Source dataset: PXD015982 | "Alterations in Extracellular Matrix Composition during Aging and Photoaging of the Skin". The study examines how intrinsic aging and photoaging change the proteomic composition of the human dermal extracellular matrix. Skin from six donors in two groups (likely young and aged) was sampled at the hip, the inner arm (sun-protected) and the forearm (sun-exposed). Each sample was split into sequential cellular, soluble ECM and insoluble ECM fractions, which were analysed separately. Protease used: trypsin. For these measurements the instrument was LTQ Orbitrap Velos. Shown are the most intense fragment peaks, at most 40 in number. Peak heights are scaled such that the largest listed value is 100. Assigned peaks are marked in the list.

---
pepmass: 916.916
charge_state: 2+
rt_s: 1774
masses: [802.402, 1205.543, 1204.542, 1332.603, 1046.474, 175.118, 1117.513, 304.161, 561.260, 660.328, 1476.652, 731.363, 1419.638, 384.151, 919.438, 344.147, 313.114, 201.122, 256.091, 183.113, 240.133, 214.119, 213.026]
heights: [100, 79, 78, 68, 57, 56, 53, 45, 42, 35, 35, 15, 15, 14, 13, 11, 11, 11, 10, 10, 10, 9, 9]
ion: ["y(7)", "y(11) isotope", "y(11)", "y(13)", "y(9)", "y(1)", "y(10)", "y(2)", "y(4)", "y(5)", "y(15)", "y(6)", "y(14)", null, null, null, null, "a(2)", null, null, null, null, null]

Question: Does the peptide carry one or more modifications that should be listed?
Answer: The answer is no.

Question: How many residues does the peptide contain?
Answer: A total of 18 residues.

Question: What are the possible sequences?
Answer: LDQGSGASAEDAAVQEER [99%]

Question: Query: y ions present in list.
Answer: y1, y2, y4, y5, y6, y7, y9, y10, y11, y13, y14 and y15.

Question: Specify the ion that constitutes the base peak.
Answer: Ion: y(7). m/z: 802.402. Corresponds to the last 7 residues (AAVQEER), charge 1+.

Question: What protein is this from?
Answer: Perilipin-4 (PLIN4, Q96Q06), residues 1248 to 1265.